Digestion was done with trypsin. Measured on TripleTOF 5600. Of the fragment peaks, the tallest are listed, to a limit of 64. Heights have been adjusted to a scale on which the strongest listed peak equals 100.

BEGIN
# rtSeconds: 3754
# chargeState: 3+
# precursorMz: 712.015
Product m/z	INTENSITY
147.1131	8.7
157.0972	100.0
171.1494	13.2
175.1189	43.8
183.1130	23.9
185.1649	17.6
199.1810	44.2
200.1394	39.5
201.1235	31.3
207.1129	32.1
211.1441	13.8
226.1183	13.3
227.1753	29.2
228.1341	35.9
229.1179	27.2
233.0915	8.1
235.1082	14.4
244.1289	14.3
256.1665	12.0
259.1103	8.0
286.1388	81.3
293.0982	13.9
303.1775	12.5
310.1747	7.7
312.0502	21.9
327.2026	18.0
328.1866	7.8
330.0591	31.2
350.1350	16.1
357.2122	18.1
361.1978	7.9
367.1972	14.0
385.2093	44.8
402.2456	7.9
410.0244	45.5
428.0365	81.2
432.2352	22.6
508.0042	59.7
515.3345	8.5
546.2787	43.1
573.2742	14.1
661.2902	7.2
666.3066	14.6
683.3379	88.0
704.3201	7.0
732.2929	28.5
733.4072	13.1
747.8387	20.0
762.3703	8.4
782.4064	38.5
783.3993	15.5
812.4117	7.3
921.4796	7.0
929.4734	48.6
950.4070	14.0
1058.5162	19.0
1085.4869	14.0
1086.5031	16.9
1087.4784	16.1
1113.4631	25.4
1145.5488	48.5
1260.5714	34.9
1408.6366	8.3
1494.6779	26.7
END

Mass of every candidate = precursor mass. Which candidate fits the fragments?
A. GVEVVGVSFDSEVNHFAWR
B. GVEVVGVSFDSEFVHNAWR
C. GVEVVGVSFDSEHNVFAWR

GVEVVGVSFDSEFVHNAWR, choice B. b and y ions matched to peaks: 14 for A, 17 for B and 14 for C.

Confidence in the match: 99%
Marked peaks: 157.10 [b2] | 175.12 [y1] | 201.12 [VE-CO internal] | 207.11 [SF-CO internal] | 226.12 [GVS-H2O internal] | 229.12 [VE internal] | 235.11 [SF internal] | 244.13 [GVS internal] | 256.17 [VVG internal] | 286.14 [b3] | 310.17 [VEV-H2O internal] | 328.19 [VEV internal] | 350.14 [SFD internal] | 357.21 [a4] | 361.20 [y2] | 367.20 [b4-H2O] | 385.21 [b4] | 432.24 [y3] | 546.28 [y4] | 573.27 [y9++] | 666.31 [y5-NH3] | 683.34 [y5] | 704.32 [y11++] | 747.84 [y12++] | 782.41 [y6] | 929.47 [y7] | 1058.52 [y8] | 1145.55 [y9] | 1260.57 [y10] | 1494.68 [y12]